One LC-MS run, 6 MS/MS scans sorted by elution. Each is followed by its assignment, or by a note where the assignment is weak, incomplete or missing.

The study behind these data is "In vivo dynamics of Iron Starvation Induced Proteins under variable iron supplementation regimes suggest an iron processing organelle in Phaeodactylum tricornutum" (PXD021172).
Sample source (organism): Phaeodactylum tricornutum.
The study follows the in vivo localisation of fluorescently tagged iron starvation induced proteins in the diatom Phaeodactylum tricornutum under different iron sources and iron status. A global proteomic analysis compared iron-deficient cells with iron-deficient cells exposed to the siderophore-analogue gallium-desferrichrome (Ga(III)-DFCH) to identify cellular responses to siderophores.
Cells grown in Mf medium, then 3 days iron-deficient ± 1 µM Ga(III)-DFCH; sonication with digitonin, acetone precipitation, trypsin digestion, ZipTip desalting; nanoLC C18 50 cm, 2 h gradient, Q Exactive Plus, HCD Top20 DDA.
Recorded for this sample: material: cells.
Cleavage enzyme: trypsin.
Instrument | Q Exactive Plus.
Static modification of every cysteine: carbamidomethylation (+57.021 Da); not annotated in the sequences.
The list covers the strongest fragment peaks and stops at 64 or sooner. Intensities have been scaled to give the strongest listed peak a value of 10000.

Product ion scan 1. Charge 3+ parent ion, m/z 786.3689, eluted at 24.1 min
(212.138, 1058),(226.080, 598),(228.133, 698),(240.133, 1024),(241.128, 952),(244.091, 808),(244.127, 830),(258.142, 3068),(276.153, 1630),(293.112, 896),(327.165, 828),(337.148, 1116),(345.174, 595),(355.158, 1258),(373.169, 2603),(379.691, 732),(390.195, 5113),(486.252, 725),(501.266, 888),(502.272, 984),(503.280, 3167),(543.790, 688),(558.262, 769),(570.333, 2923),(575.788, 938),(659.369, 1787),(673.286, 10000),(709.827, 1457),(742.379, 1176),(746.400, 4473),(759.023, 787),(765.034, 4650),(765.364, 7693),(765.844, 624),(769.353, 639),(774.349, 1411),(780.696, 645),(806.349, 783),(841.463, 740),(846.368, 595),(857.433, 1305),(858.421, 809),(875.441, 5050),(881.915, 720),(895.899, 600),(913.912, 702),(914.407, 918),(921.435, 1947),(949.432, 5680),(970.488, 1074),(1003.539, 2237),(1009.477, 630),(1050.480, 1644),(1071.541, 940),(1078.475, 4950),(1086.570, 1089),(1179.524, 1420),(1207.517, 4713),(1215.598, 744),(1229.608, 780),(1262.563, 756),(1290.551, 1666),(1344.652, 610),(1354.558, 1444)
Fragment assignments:
276.15	y2
390.20	y3
503.28	y4
659.37	y6
746.40	y7
875.44	y8
1003.54	y9
502.27	y9^2
575.79	y10^2
1050.48	y18^2
558.26	b5
673.29	b6
337.15	b6^2
949.43	b8
1078.48	b9
1207.52	b10
1354.56	b11
806.35	b13^2
258.14	y2-18
373.17	y3-17
486.25	y4-17
857.43	y8-18
858.42	y8-17
1086.57	y10-64
543.79	y10-64^2
1344.65	y12-64
241.13	b2-17
1290.55	b11-64
921.44	a8
1179.52	a10
765.03	precursor-64^3
780.70	precursor-17^3
226.08	int NE-18
228.13	int IN
244.09	int NE
244.13	int SGV
293.11	int YE
327.17	int KES-18
345.17	int KES
765.36	precursor-64^3+i
Top candidate: TREGNDLYEEM[+15.9949]KESGVINEK, almost certain, 99%
PTMs: oxidation on M11 | Theoretical neutral mass: 2356.0853 Da | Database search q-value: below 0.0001 | Neutral mass: 2356.085 Da | Order not shown by the fragments: T1-R2, E3-N5, L7-Y8, G15-V16, E19-K20

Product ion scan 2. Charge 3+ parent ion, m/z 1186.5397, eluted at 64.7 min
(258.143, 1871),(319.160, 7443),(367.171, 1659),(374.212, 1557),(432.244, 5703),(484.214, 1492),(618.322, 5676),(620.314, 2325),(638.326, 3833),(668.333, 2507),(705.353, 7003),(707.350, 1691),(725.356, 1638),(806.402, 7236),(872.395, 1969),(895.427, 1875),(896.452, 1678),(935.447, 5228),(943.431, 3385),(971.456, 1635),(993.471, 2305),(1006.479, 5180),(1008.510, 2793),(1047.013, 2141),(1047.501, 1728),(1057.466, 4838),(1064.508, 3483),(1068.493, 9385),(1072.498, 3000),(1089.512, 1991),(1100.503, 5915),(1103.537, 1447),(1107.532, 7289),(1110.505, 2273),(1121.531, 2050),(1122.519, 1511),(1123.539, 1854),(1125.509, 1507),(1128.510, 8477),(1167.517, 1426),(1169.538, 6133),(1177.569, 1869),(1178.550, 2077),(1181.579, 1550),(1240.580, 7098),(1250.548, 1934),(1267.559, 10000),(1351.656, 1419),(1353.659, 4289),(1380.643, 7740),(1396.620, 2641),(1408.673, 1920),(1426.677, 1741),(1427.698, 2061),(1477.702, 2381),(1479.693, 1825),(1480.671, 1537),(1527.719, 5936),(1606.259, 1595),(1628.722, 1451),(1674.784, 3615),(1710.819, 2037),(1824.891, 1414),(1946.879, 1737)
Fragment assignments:
319.16	y3
432.24	y4
618.32	y5
705.35	y6
806.40	y7
935.45	y8
1006.48	y9
1107.53	y10
1267.56	y11
1380.64	y12
1527.72	y13
1674.78	y14
1946.88	y17
367.17	b4
638.33	b7
725.36	b8
872.40	b9
943.43	b10
1057.47	b11
1128.51	b12
1396.62	b15
1089.51	y10-18
1250.55	y11-17
1072.50	y19-18^2
620.31	b7-18
707.35	b8-18
993.47	b11-64
1064.51	b12-64
1110.51	b12-18
1121.53	b13-64
1167.52	b13-18
484.21	int PNTNG
Top candidate: HTGAGTLSM[+15.9949]ANAGPNTNGSQFFLCTAETSWLDGK, almost certain, 99%
PTMs: oxidation on M9 | Theoretical neutral mass: 3556.5987 Da | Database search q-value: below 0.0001 | Neutral mass: 3556.597 Da | Order not shown by the fragments: H1-A4, G5-L7, G13-N15, T16-N17, G18-Q20, D32-K34

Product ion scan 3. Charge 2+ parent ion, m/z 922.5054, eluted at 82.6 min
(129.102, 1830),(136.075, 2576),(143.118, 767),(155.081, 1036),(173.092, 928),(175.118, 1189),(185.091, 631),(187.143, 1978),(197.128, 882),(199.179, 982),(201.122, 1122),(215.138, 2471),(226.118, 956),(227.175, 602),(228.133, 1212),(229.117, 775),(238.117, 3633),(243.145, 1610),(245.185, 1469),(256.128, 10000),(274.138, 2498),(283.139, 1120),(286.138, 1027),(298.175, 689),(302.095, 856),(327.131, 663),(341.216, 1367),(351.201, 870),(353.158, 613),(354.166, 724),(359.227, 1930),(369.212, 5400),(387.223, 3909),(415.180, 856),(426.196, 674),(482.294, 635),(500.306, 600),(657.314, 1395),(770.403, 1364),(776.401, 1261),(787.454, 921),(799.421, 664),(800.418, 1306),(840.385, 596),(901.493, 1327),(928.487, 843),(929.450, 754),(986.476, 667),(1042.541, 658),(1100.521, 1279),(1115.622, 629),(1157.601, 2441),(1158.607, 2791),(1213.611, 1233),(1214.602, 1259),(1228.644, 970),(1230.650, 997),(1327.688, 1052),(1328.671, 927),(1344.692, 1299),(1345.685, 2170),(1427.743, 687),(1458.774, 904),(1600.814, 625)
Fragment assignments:
245.19	y2
787.45	y7
901.49	y8
1115.62	y10
1230.65	y11
1344.69	y12
173.09	b2
274.14	b3
387.22	b4
500.31	b5
800.42	b15^2
227.18	y2-18
1213.61	y11-17
155.08	b2-18
256.13	b3-18
369.21	b4-18
482.29	b5-18
359.23	a4
286.14	int GDL
302.10	int EGD
341.22	int LIN
415.18	int LEGD
Top candidate: ATTLINDTINKLEGDLL, almost certain, 99%
PTMs: none | Theoretical neutral mass: 1842.9939 Da | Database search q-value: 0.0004 | Neutral mass: 1842.996 Da | Order not shown by the fragments: A1-T2, T8-I9, K11-D15

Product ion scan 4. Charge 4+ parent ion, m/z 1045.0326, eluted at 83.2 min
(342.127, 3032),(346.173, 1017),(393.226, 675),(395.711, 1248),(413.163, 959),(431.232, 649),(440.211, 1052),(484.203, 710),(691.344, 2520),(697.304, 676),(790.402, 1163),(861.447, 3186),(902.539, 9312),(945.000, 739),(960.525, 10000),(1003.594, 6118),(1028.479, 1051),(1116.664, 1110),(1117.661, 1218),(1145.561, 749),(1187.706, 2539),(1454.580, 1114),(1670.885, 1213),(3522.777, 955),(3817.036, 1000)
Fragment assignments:
902.54	y8
1003.59	y9
1116.66	y10
1187.71	y11
1670.89	y16
691.34	b8
346.17	b8^2
790.40	b9
395.71	b9^2
861.45	b10
431.23	b10^2
960.53	b11
342.13	int PED
413.16	int PEDA
440.21	int PLND
484.20	int PEDAA
1117.66	y10+i
Top candidate: HVSPAGAAVAVPLNDLEM[+15.9949]QAYEVQPEDAAALTPVALAYLR, about even, 60% or another sequence or form, about even, 40%
Neutral mass: 4176.101 Da

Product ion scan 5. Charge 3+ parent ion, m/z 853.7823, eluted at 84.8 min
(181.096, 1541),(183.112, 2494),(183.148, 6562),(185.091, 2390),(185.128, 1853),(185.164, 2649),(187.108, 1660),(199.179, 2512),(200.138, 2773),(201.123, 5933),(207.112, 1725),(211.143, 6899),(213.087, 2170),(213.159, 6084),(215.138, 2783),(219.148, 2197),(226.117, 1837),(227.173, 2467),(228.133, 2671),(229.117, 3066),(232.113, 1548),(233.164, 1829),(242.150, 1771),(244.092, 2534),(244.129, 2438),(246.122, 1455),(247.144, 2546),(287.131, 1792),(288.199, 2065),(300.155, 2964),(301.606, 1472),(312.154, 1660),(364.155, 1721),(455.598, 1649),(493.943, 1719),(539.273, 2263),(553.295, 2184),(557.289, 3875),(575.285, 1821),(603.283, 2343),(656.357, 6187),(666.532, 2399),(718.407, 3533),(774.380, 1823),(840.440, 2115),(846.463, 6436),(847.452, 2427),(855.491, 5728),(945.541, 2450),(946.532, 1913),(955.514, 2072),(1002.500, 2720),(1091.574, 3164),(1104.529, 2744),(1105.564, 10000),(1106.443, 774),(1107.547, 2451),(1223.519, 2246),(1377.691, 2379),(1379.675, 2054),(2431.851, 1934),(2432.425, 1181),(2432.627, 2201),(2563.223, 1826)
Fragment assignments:
288.20	y2
718.41	y6
846.46	y7
945.54	y8
1105.56	y9
553.30	y9^2
201.12	b2
557.29	b6
656.36	b7
183.11	b2-18
539.27	b6-18
242.15	int GAL
244.09	int DGA
Top candidate: VTDGALVVVDTIDGVCVQTETVLR, highly likely, 90%
PTMs: only the fixed ones | Theoretical neutral mass: 2558.3262 Da | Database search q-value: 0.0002 | Neutral mass: 2558.325 Da | Order not shown by the fragments: V1-T2, D3-L6, V8-V15, T19-V22, L23-R24

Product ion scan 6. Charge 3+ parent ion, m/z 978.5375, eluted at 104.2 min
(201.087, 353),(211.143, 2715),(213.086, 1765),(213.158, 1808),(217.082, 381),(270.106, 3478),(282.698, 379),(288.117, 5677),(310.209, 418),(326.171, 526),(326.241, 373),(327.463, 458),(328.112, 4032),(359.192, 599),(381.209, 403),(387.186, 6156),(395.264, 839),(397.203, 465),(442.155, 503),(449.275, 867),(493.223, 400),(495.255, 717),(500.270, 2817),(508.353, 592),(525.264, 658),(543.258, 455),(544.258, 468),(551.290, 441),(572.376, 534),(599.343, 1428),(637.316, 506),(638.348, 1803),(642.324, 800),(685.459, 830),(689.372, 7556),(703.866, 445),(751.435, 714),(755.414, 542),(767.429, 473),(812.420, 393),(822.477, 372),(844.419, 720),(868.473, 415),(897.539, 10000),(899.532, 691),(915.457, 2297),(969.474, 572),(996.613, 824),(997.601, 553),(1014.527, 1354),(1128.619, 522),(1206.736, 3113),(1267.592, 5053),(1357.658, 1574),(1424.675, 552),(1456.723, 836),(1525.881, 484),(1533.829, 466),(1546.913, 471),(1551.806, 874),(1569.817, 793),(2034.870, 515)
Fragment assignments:
572.38	y5
685.46	y6
897.54	y8
449.28	y8^2
996.61	y9
1206.74	y11
1533.83	y14
767.43	y14^2
213.16	b2
326.24	b3
395.26	b4-18
508.35	b5-18
755.41	b7-18
270.11	int TDA-18
288.12	int TDA
326.17	int DPL
328.11	int PDD
442.16	int NPDD
525.26	int PDIAQ
637.32	int PDDPLV
638.35	int PDIAQL
Top candidate: VLLSICSLLTDANPDDPLVPDIAQLLK, highly likely, 90%
PTMs: only the fixed ones | Theoretical neutral mass: 2932.5831 Da | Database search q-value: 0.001 | Neutral mass: 2932.591 Da | Order not shown by the fragments: V1-L2, S4-N13, P14-D16, P17-L18, P20-D21, A23-K27